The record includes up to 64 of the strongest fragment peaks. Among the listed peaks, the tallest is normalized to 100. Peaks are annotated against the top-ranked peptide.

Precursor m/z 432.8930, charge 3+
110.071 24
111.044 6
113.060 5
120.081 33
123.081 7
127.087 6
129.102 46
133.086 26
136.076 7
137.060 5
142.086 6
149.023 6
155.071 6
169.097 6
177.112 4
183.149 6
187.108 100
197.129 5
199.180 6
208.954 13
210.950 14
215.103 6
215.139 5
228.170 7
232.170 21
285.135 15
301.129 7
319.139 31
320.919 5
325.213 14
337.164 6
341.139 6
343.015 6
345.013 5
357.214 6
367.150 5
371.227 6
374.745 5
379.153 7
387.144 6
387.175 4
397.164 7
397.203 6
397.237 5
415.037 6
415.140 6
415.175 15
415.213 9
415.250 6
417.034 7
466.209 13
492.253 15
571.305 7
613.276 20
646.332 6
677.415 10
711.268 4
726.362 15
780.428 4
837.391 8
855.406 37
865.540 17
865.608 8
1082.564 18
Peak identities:
- y2 +HY, 319.14
- y3 +F, 466.21
- y4 +F, 613.28
- y5 +I, 726.36
- y6 +E, 855.41
- y7²⁺ +K, 492.25
- y8 +V, 1082.56
- b2 +DV, 215.10
- b5 +VKE, 571.31
- y2-H2O, 301.13
- y6-H2O, 837.39
- a2, 187.11
- int VK, 228.17
- int FH, 285.14
- int VKE, 357.21
- int KEI, 371.23
- imm H, 110.07
- imm F, 120.08
- imm Y, 136.08
Leading candidate: DVVKEIFFHY - firm
Theoretical neutral mass: 1295.6550 Da
Mass error: +1.7 ppm
Share of listed intensity explained: 49%
Bonds covered: 7 of 9
From protein: Cold shock domain-containing protein E1 (CSDE1, O75534)
Measured neutral mass: 1295.657 Da

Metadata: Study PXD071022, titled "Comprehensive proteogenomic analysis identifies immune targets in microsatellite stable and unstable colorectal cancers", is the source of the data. The sample originates from Homo sapiens. Recorded for this sample: material: primary tumor tissue (colon); clinical group: colorectal adenocarcinoma; extract: HLA class I peptides (W6/32 immunoprecipitation). Peptides analyzed as is, no protease digest. Mass spectrometer used: Orbitrap Ascend.